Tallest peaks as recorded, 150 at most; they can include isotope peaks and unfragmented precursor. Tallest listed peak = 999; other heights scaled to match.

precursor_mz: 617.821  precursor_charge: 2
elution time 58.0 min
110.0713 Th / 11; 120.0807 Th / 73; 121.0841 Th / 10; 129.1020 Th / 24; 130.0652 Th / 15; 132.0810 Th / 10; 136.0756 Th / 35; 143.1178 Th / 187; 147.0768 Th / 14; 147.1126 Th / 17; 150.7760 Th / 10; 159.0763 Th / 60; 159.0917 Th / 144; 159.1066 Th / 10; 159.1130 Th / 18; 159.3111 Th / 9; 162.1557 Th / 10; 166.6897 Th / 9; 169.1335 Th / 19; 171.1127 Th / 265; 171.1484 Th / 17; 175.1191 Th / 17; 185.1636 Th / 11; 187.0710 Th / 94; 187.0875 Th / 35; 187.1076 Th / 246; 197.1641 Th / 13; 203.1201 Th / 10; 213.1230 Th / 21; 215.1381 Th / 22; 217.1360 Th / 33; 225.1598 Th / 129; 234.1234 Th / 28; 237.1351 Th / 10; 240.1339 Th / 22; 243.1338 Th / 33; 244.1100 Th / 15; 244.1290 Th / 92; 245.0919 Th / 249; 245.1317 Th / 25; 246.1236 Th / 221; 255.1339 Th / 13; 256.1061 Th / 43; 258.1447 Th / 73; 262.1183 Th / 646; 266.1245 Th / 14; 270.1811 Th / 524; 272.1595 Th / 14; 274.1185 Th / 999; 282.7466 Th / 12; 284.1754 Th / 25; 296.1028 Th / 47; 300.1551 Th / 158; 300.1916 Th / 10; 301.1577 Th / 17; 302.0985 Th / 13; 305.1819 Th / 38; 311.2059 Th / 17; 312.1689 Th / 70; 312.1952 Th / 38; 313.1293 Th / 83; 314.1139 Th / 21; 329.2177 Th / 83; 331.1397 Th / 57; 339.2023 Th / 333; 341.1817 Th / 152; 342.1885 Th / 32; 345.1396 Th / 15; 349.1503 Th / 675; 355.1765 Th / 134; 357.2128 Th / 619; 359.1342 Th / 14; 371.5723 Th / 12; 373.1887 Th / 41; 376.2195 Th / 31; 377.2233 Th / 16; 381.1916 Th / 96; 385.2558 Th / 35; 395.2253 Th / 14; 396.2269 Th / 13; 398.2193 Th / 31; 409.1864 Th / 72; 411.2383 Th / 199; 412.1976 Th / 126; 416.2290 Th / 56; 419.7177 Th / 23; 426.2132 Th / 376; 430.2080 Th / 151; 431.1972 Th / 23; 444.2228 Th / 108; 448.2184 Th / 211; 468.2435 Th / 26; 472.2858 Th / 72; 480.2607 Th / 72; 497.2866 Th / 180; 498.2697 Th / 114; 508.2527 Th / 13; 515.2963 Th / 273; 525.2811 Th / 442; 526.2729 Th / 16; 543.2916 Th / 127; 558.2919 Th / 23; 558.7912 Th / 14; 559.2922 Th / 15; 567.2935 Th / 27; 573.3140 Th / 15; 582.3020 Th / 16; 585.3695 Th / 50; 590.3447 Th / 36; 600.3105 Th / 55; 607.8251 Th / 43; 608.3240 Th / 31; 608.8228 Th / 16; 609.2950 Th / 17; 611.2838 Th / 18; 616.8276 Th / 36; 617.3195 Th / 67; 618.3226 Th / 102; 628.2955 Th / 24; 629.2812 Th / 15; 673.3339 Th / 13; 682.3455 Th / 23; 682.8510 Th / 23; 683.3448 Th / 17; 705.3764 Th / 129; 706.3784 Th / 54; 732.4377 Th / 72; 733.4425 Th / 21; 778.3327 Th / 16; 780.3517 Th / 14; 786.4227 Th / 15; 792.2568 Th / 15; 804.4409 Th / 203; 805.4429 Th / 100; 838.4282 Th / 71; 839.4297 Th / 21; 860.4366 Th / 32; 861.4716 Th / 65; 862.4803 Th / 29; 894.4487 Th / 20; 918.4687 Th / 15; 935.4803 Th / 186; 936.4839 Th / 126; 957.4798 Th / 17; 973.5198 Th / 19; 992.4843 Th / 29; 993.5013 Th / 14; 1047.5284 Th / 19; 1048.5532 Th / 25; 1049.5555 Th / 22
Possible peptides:
* DALMVDTLAGTK [probable, 90%]
Modified residues: none | Elemental formula: C52H91N13O19S | Monoisotopic mass: 1233.6275 Da | Cleavages seen: 8 of 11 | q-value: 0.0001 | Precursor neutral mass: 1233.627 Da
Identified fragments: y1-H2O = 129.1020 | y1 = 147.1126 | a2 = 159.0763 | b2 = 187.0710 | a3 = 272.1595 | b3 = 300.1551 | b3 M+1 = 301.1577 | y3 = 305.1819 | y4 = 376.2195 | y4 M+1 = 377.2233 | b4 = 431.1972 | y9++ = 468.2435 | y5-NH3 = 472.2858 | y6-NH3 = 573.3140 | y6 = 590.3447 | prec-NH3++ = 609.2950 | y7 = 705.3764 | y7 M+1 = 706.3784 | y8-H2O = 786.4227 | y8 = 804.4409 | y8 M+1 = 805.4429 | y9-NH3 = 918.4687 | y9 = 935.4803 | y9 M+1 = 936.4839 | y10 = 1048.5532 | y10 M+1 = 1049.5555

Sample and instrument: Proteins were cut into peptides with trypsin. MS/MS on LTQ Orbitrap, fragmentation by HCD.